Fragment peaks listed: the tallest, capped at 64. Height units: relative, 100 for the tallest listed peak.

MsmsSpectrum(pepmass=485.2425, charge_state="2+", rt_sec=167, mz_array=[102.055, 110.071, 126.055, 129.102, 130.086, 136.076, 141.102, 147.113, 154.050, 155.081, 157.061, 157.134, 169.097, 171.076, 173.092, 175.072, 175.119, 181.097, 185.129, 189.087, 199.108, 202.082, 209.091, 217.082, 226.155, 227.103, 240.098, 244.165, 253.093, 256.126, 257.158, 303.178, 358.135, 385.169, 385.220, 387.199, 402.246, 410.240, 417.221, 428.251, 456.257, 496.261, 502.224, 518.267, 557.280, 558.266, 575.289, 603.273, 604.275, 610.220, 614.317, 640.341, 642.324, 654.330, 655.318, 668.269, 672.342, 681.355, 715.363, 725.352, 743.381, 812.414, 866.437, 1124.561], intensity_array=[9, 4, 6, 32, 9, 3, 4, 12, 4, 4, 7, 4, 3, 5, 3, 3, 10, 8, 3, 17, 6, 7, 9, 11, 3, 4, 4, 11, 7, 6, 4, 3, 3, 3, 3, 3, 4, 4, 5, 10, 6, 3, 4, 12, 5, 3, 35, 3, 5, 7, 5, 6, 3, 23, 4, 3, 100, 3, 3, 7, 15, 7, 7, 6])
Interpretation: EPAPGTNQR (99%)
Formula: C39H64N14O15
Precursor mass error: +3.0 ppm
Intensity explained: 48%
Cleavages seen: 7 of 8
Neutral mass: 968.470 Da
Fragment ions:
ion	m/z
y6	672.342
y5	575.289
y6-H2O	654.330
y7	743.381
y4	518.267
y1	175.119
b2-H2O	209.091
a1	102.055
a2	199.108
y3	417.221
y5-H2O	557.280
b2	227.103
y6-NH3	655.318
int PA-CO	141.102
int PG	155.081
int PA	169.097
y5-NH3	558.266
y2	303.178

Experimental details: Digested with trypsin. Mass spectrometer used: Orbitrap Fusion Lumos.